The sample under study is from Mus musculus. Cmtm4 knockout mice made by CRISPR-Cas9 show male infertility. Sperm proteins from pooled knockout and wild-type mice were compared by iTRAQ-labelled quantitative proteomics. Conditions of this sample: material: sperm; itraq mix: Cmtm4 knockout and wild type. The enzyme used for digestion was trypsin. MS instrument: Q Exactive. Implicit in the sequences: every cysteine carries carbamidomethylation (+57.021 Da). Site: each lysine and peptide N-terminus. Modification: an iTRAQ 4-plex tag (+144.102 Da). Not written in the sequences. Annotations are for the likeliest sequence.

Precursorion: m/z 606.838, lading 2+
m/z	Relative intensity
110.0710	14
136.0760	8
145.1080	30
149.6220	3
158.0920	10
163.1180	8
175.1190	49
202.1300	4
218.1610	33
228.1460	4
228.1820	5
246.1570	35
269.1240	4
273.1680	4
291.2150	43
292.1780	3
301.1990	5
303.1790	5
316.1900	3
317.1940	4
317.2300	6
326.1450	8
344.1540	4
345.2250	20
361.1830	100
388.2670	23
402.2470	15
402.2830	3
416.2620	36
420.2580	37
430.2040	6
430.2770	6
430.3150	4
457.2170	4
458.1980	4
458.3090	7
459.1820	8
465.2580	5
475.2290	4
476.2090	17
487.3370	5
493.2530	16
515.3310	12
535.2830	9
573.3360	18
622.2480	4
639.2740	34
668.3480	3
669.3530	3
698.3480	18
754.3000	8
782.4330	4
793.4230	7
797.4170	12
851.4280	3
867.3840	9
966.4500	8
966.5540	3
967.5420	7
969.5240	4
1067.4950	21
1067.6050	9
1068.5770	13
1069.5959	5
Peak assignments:
136.0760: imm. Y
145.1080: intact tag
218.1610: a1
246.1570: b1
291.2150: y1
303.1790: b2
388.2670: a3
402.2470: y2-H2O
416.2620: b3
420.2580: y2
487.3370: a4
515.3310: b4
535.2830: y3
698.3480: y4
793.4230: b6
797.4170: y5
Proposed sequence: TGLVYDEK
Est. probability: 99%
Mods: only the fixed ones
Monoisotopic mass: 1211.6641 Da
Backbone bonds with an ion: 7 of 7
From protein: Protein deacetylase HDAC6 (Hdac6, Q9Z2V5)
Taxon: Mus musculus